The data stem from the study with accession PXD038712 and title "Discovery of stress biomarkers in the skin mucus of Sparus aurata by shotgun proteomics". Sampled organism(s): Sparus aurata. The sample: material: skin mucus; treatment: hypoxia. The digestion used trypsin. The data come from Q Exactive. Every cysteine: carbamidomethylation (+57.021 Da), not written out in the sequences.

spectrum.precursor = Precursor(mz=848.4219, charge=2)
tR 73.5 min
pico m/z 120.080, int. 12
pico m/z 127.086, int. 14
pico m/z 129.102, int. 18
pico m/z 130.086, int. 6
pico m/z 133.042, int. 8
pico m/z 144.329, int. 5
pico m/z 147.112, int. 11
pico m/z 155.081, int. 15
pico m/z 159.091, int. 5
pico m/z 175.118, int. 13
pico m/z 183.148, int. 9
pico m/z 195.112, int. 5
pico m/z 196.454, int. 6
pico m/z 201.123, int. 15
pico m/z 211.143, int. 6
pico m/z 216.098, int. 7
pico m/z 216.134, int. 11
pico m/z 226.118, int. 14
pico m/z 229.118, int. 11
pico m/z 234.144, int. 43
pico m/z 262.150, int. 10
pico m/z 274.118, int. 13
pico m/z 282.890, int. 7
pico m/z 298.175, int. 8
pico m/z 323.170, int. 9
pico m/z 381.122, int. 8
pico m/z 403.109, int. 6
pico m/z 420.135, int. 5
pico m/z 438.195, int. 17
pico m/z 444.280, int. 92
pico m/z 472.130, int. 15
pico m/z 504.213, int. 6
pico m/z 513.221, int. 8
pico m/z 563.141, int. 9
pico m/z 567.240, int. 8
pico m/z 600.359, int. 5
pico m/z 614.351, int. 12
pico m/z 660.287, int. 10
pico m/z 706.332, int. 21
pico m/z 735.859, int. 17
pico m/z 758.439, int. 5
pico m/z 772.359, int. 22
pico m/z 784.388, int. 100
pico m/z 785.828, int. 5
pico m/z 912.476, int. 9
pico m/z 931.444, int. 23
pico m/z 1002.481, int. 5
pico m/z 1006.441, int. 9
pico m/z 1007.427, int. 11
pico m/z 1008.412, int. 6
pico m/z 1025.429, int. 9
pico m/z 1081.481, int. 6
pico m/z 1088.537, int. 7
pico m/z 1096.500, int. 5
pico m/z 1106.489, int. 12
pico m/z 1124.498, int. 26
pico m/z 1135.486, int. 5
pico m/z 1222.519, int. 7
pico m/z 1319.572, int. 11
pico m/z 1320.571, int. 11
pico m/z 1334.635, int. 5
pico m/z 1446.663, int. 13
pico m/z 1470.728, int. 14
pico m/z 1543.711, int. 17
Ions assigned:
129.102: y1-H2O
130.086: y1-NH3
147.112: y1
159.091: imm. W
216.134: y2-H2O
226.118: b3
234.144: y2
298.175: internal-TVP
323.170: b4
438.195: internal-PPQD
444.280: y4
567.240: internal-PPQDE
735.859: y13^2+
758.439: y7
784.388: y14^2+
1135.486: b11-H2O
1470.728: y13
Match: GAPPQDEGWNTVPISK, 0.90
Modifications: none
Formula: C75H114N20O25
Monoisotopic mass: 1694.8264 Da
Share of listed intensity explained: 44%
Bond coverage: 7 of 15
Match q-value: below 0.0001
Source protein: Eukaryotic translation initiation factor 4 gamma 1 (EIF4G1, A0A671XZG8)
Location: 1173-1188
Precursor neutral mass: 1694.829 Da